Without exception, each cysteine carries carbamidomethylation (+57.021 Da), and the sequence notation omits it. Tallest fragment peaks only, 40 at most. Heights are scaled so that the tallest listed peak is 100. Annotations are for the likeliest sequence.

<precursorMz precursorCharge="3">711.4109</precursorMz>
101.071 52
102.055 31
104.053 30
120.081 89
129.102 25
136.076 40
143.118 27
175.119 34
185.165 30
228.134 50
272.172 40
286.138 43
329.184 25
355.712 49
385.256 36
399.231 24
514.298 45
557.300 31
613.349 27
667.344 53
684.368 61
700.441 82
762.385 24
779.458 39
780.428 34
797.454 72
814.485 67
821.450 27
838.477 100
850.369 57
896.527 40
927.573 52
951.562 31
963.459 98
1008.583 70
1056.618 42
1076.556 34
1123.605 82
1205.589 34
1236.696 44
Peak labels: 101.071: Q immonium, 102.055: E immonium, 175.119: y1, 228.134: b2, 272.172: y2, 286.138: internal IDG, 329.184: b3, 355.712: y6²⁺, 385.256: y3, 514.298: y4, 667.344: b8-NH3, 684.368: b8, 780.428: b9-NH3, 797.454: b9, 821.450: y7-NH3, 838.477: y7, 896.527: b10, 951.562: y8, 1008.583: y9, 1123.605: y10, 1236.696: y11
Peptide matches:
1. LNTAAAAAIVIDGLQPVELPR [0.99]
Molecular formula: C95H162N26O29 | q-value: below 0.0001
Looks chimeric with: AFGEKDMALLEINPLIVMK (3+), giving 700.441: y6, 814.485: y7, 927.573: y8, 963.459: b9, 1056.618: y9, 1205.589: b11

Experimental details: Protease used: trypsin. MS instrument: Orbitrap Exploris 480 | fragmentation: HCD.